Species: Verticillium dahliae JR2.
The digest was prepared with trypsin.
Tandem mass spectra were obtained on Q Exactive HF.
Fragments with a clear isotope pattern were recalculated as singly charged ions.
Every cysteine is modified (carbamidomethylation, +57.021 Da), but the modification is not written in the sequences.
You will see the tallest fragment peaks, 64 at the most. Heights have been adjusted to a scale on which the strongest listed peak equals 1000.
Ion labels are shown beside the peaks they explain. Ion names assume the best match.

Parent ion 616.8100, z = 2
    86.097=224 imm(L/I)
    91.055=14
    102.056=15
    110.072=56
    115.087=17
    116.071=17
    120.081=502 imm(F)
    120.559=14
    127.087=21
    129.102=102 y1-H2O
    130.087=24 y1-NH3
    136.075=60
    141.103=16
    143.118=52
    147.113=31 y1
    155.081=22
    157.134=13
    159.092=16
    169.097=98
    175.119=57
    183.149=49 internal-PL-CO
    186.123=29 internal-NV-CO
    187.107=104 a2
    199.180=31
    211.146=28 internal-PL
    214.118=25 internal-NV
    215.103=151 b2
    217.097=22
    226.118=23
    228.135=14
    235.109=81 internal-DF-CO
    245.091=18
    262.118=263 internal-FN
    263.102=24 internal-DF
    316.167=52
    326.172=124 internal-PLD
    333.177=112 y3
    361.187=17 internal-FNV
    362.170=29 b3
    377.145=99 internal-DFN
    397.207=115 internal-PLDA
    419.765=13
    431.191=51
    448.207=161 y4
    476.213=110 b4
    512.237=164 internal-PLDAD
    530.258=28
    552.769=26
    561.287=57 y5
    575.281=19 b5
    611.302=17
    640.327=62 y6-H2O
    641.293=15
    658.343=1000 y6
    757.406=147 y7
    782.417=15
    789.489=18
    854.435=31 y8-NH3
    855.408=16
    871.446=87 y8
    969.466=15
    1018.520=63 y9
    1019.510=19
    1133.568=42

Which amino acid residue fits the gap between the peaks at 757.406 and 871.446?
Taking the difference yields 114.040, in agreement with asparagine (N), residue mass 114.043.

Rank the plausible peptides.
#1 VDFNVPLDADK (confidence 0.99)

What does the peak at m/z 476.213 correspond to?
At m/z 476.213 the ion is b4, which denotes the first 4 residues (VDFN), charge 1+.

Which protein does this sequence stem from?
Phosphoglycerate kinase (BJF96_g5178, A0AA44WH10), residues 23 to 33; number of other genes with the same peptide: 1.